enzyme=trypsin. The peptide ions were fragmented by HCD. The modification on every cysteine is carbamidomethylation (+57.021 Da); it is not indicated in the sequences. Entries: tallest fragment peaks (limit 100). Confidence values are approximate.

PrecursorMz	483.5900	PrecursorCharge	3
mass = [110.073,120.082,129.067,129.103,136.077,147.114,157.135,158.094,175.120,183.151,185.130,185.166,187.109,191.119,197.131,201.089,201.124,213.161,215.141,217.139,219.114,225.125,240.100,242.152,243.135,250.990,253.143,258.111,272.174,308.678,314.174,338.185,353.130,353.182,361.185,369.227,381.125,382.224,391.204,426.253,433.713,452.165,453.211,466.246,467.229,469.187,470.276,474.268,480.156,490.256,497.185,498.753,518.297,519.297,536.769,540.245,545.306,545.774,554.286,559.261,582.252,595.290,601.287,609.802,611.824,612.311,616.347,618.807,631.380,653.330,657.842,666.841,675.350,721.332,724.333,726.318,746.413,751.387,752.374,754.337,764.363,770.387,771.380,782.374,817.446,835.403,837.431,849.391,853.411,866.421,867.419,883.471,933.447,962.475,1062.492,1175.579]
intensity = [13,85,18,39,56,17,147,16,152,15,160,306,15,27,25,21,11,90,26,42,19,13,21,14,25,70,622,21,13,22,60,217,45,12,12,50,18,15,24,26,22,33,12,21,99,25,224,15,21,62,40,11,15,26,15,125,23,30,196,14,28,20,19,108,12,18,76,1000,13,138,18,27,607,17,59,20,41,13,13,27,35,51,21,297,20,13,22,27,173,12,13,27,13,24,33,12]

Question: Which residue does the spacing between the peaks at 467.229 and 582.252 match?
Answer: Gap of 115.023 observed, consistent with residue mass 115.027 for aspartate (D).

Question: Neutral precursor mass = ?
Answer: 1447.748 Da, the result of (m/z minus 1.00728) times 3.

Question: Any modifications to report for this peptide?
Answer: No modifications to list.

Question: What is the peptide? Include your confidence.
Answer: VLEQLQRDYER (prob. 99%)

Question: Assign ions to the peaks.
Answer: {"y9^2": 618.807, "y10^2": 675.350, "a2": 185.166, "y8^2": 554.286, "y1": 175.120, "y9-H2O^2": 609.802, "y3": 467.229, "b2": 213.161, "y7^2": 490.256, "Y immonium": 136.077, "y8-NH3^2": 545.774, "y4": 582.252, "y10-NH3^2": 666.841, "y6-NH3": 849.391, "internal LE-CO": 215.141, "internal LE": 243.135, "y7-NH3": 962.475, "y6^2": 433.713, "internal EQ": 258.111, "internal EQ-H2O": 240.100, "y5-NH3": 721.332, "y1-NH3": 158.094, "internal QL": 242.152, "internal LE-H2O": 225.125, "y6 isotope": 867.419, "y6": 866.421}

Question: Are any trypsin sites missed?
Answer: 1: after R7.

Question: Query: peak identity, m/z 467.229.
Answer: The signal at m/z 467.229 is annotated y3: the last 3 residues (YER), charge 1+.

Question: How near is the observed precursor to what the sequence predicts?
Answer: The error is +4.3 ppm relative to the theoretical m/z of 483.5879.

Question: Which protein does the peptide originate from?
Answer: Ubiquitin-like protein 4A (UBL4A, P11441), residues 115 to 125.